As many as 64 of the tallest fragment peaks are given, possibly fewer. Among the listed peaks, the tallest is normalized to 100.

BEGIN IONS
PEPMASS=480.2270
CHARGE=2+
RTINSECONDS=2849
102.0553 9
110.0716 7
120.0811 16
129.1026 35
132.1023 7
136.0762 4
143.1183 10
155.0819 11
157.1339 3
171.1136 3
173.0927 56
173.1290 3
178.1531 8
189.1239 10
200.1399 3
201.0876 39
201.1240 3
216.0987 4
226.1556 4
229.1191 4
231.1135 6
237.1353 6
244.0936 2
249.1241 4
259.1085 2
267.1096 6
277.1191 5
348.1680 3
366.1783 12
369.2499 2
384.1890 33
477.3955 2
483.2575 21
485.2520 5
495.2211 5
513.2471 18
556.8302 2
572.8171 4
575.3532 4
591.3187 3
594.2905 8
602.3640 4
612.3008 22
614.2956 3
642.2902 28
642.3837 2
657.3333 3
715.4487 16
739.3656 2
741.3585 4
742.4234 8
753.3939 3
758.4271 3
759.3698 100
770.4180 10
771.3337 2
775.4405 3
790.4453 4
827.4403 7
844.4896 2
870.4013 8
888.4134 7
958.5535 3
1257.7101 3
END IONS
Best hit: AEFEVHEV
Assignment confidence: confident, 99%
Mods: none; Molecular formula: C43H62N10O15; Mass error: -0.2 ppm; Backbone bonds with an ion: 5 of 7; Source protein: Proliferation-associated protein 2G4 (PA2G4, Q9UQ80); Protein positions: 216-223; Measured neutral mass: 958.439 Da; Order not shown by the fragments: H6-V8
Fragment matches: 384.1890 y3+, 483.2575 y4+, 612.3008 y5+, 759.3698 y6+, 888.4134 y7+, 201.0876 b2+, 229.1191 y2-H2O+, 366.1783 y3-H2O+, 594.2905 y5-H2O+, 741.3585 y6-H2O+, 870.4013 y7-H2O+, 173.0927 a2+, 237.1353 int(VH), 249.1241 int(EF-CO), 259.1085 int(EF-H2O), 267.1096 int(HE), 277.1191 int(EF), 495.2211 int(EVHE), 513.2471 int(FEVH), 102.0553 imm E, 110.0716 imm H, 120.0811 imm F

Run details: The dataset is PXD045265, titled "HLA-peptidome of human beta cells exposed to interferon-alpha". In terms of species, the sample is from Homo sapiens. Recorded for this sample: strain: ECN90 beta-cell line; material: pancreatic beta cells; treatment: interferon-alpha; fraction: odd HPLC fractions pool. The spectra come from peptides that were not subjected to protease digestion. Instrument for these spectra: Q Exactive HF.